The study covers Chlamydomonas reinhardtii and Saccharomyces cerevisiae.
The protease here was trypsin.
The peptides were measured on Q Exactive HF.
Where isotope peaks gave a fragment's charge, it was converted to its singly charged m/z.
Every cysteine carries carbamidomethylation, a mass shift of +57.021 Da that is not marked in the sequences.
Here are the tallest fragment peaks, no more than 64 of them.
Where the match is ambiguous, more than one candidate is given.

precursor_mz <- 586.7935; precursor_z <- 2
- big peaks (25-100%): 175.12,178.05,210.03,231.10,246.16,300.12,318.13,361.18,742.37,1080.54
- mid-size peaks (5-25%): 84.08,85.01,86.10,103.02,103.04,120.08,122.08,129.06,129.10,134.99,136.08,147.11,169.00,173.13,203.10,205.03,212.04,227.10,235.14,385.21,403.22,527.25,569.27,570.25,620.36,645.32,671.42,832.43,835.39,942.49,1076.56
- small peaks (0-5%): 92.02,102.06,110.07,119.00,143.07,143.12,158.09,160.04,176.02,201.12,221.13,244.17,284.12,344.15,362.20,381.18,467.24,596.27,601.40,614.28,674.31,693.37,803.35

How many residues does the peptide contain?
11 amino acid residues.

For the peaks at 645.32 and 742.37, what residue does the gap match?
Spacing 97.05 -> proline (P), residue mass 97.05.

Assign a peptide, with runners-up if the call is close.
TESIPGPESQK
Certainty: 0.99

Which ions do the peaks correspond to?
84.08 -> imm. K-NH3; 86.10 -> imm. L/I; 102.06 -> imm. E; 129.10 -> y1-H2O; 147.11 -> y1; 203.10 -> a2; 231.10 -> b2; 284.12 -> internal GPE; 300.12 -> b3-H2O; 318.13 -> b3; 362.20 -> y3; 381.18 -> internal PGPE; 596.27 -> internal PGPESQ; 645.32 -> y6; 742.37 -> y7; 942.49 -> y9

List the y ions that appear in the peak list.
y1, y3, y6, y7 and y9.